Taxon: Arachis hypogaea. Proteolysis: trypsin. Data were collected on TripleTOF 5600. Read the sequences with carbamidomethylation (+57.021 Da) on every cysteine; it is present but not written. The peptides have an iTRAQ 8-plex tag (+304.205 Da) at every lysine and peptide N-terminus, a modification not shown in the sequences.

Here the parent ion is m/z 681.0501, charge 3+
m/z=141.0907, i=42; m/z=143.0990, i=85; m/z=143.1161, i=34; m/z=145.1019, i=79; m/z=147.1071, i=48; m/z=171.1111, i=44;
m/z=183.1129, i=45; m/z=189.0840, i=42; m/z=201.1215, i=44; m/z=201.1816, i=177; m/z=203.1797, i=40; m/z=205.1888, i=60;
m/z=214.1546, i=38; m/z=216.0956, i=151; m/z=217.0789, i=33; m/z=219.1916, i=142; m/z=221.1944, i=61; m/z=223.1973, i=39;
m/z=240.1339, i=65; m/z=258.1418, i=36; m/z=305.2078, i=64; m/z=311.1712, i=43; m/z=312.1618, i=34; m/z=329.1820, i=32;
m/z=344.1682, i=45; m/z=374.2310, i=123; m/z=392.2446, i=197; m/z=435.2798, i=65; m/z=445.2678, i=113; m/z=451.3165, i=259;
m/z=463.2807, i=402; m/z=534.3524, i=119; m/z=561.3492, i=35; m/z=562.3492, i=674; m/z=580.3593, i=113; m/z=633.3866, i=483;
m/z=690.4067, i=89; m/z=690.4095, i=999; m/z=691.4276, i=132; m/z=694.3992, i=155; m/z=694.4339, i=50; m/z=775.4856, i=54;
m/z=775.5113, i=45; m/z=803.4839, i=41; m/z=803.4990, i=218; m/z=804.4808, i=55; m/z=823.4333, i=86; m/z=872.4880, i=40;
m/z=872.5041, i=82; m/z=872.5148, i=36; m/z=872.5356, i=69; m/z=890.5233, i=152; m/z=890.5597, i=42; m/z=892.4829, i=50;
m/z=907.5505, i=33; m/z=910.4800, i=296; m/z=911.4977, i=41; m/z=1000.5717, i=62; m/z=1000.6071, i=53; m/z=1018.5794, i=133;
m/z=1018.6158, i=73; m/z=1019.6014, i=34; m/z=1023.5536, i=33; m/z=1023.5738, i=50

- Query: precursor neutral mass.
  2040.128 Da, i.e. (m/z − 1.00728) × 3.

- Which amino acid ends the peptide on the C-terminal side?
  Lysine (K).

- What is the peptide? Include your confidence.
  SAVAGLSQISENEK
Reliability: 99%

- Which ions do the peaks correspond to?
  143.12 [int. AV-CO]; 171.11 [int. AV]; 183.11 [int. LS-H2O]; 201.12 [int. LS]; 216.10 [int. SQ]; 240.13 [int. GLS-H2O]; 258.14 [int. GLS]; 311.17 [int. LSQ-H2O]; 329.18 [int. LSQ]; 392.24 [b1]; 435.28 [a2]; 445.27 [b2-H2O]; 451.32 [y1]; 463.28 [b2]; 534.35 [a3]; 562.35 [b3]; 580.36 [y2]; 633.39 [b4]; 690.41 [b5]; 694.40 [y3]; 803.50 [b6]; 872.51 [b7-H2O]; 890.52 [b7]; 910.48 [y5]; 1000.57 [b8-H2O]; 1018.58 [b8]; 1023.55 [y6]